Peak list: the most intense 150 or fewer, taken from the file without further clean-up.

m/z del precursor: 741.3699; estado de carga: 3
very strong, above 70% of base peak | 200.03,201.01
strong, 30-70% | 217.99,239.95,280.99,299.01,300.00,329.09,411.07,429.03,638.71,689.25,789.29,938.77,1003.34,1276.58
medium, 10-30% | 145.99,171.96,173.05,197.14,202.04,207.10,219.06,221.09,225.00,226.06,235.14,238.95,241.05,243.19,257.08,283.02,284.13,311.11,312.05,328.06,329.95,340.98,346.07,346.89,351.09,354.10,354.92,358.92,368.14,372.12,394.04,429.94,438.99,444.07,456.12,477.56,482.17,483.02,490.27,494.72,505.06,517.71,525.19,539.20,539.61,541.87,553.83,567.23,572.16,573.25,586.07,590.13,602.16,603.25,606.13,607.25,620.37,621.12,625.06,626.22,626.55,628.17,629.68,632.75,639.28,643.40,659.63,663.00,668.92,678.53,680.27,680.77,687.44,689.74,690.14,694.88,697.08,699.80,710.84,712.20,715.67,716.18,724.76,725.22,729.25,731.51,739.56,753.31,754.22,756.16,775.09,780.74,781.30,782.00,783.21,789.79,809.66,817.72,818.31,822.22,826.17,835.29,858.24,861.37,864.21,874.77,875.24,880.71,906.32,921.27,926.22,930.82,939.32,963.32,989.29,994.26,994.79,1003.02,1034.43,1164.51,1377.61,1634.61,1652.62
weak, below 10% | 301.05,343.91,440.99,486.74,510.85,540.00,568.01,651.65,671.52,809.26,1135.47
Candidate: VTDKKVSFEELTAEGNQQQA (very high)
Mods: none
Formula: C94H152N26O36
Precursor error: +0.7 ppm
Share of listed intensity explained: 21%
Bond coverage: 11 of 19
Protein: Trigger factor (tig, Q0KBK5)
Protein positions: 432-451
Organism: Cupriavidus necator
Measured neutral mass: 2221.088 Da
Ion assignments: 173.05 (a2), 200.03 (y2-H2O), 217.99 (y2), 329.09 (y3-NH3), 346.07 (y3), 444.07 (b4), 517.71 (b9²⁺), 572.16 (b5), 638.71 (b11²⁺), 689.25 (b12²⁺), 724.76 (b13²⁺), 789.29 (b14²⁺), 874.77 (b16²⁺), 938.77 (b17²⁺), 1003.34 (b18²⁺), 1034.43 (b9), 1276.58 (b11), 1377.61 (b12), 1634.61 (b15)

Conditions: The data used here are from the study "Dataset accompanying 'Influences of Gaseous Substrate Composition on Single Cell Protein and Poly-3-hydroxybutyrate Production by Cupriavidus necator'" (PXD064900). Sampled organism(s): Cupriavidus necator H16. Recorded for this sample: strain: H16 (ATCC 17699); material: cell pellet; medium: defined minimal medium DSM 55 modified. Enzyme used for proteolysis: trypsin. Instrument used: Orbitrap Fusion Lumos. Low-resolution MS/MS; allow 0.5 m/z on fragment masses.